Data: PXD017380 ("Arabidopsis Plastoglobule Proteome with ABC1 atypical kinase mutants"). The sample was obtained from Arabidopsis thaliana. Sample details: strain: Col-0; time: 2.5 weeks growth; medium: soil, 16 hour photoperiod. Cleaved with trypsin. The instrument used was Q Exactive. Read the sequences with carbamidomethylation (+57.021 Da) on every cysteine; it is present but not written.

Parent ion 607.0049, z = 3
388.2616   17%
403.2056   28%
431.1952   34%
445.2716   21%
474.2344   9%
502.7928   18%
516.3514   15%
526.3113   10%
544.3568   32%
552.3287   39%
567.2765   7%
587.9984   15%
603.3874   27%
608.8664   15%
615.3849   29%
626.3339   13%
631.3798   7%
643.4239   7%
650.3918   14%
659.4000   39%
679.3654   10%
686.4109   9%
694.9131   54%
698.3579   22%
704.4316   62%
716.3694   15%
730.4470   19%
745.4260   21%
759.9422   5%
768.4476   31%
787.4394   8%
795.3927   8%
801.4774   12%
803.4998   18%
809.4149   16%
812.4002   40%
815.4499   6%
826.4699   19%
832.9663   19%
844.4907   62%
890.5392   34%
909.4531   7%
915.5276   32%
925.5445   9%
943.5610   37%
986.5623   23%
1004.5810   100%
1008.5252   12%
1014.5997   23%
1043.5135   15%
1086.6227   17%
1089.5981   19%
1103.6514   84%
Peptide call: GPEFATIVNSVTSKKVAA
Match probability: 99%
Molecular formula: C81H135N21O26
Calculated monoisotopic mass: 1817.9887 Da
Precursor error: +2.3 ppm
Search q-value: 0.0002
Observed mass: 1817.993 Da
Assigned peaks:
| m/z | ion |
|---|---|
| 1004.5810 | y10 |
| 1103.6514 | y11 |
| 704.4316 | y7 |
| 694.9131 | y14²⁺ |
| 659.4000 | y13²⁺ |
| 552.3287 | y11²⁺ |
| 431.1952 | b4 |
| 890.5392 | y9 |
| 768.4476 | y15²⁺ |
| 603.3874 | y6 |
| 986.5623 | y10-H2O |
| 698.3579 | b7-H2O |
| 832.9663 | y16²⁺ |
| 803.4998 | y8 |
| 502.7928 | y10²⁺ |
| 1086.6227 | y11-NH3 |
| 388.2616 | y4 |
| 716.3694 | b7 |
| 516.3514 | y5 |
| 587.9984 | y17³⁺ |
| 608.8664 | y12²⁺ |
| 650.3918 | y13-H2O²⁺ |
| 686.4109 | y7-H2O |
| 787.4394 | a8 |
| 815.4499 | b8 |
| 759.9422 | y15-NH3²⁺ |